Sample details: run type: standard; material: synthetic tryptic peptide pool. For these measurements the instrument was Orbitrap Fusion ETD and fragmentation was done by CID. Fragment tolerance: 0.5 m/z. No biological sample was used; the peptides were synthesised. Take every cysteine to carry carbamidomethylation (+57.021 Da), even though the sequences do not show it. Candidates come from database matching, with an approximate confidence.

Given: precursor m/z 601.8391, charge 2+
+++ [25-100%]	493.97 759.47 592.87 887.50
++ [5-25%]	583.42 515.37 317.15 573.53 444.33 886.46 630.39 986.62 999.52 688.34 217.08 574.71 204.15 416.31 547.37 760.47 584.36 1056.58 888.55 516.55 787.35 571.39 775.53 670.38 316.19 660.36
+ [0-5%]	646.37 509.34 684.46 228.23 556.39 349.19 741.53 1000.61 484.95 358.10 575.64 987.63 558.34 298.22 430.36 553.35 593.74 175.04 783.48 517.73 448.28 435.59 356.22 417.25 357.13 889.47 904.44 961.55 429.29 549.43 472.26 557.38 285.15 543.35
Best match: SEVKEDVVLGK
Conf.: 99%
Could also be: -
Modifications: none; Formula: C52H91N13O19; Calculated mass: 1201.6554 Da; Error: +6.8 ppm; Share of listed intensity explained: 72%; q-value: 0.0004; Observed mass: 1201.664 Da; Cleavage: one end was not made by the enzyme; Residues the ladder does not order: none
Ion assignments: y2 at 204.15; y3 at 317.15; y4 at 416.31; y5 at 515.37; y6 at 630.39; y7 at 759.47; y8 at 887.50; y9 at 986.62; y9++ at 493.97; y10++ at 558.34; b2 at 217.08; b3 at 316.19; b6 at 688.34; b7 at 787.35; b8 at 886.46; b9 at 999.52; b10 at 1056.58; b3-H2O at 298.22; b6-H2O at 670.38; a6 at 660.36; b4 or y8++ at 444.33; p-H2O++ at 592.87; y4 13C at 417.25; y5 13C at 516.55; y7 13C at 760.47; y8 13C at 888.55; y9 13C at 987.63; b9 13C at 1000.61